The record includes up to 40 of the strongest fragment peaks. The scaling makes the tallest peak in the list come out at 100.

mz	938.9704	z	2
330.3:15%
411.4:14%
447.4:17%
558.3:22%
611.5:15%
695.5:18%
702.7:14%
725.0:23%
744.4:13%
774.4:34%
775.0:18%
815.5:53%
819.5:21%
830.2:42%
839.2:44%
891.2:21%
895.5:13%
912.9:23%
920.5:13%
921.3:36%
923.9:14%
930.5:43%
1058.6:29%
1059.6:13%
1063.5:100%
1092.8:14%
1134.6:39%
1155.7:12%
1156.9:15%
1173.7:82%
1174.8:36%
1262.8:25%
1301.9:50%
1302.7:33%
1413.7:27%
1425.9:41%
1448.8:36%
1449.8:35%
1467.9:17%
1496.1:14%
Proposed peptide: TVEVFKDGNFETVYTK (99%)
Modified residues: none
Calculated monoisotopic mass: 1875.9254 Da
Intensity explained: 53%
Bonds covered: 8 of 15
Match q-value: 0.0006
Precursor neutral mass: 1875.926 Da
Order not fixed by the main ion series: T1-V2, G8-E11, T12-Y14, T15-K16
Fragment assignments: 611.5 y5; 1058.6 y9; 1173.7 y10 +D; 1301.9 y11 +K; 1448.8 y12 +F; 774.4 y13²⁺ +V; 839.2 y14²⁺ +E; 330.3 b3 +TVE; 819.5 b7; 815.5 b14²⁺; 1155.7 y10-H2O; 830.2 y14-H2O²⁺; 558.3 b5-H2O; 411.4 y3 or b4-H2O; 725.0 y12²⁺ or b13-H2O²⁺; 1059.6 y9 M+1; 1174.8 y10 M+1; 1302.7 y11 M+1; 1449.8 y12 M+1

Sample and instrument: The study's record names Bathymodiolus thermophilus and Bathymodiolus azoricus. The sample: material: gill tissue. The digest was prepared with trypsin. MS2 resolution: low (0.5 m/z tolerance).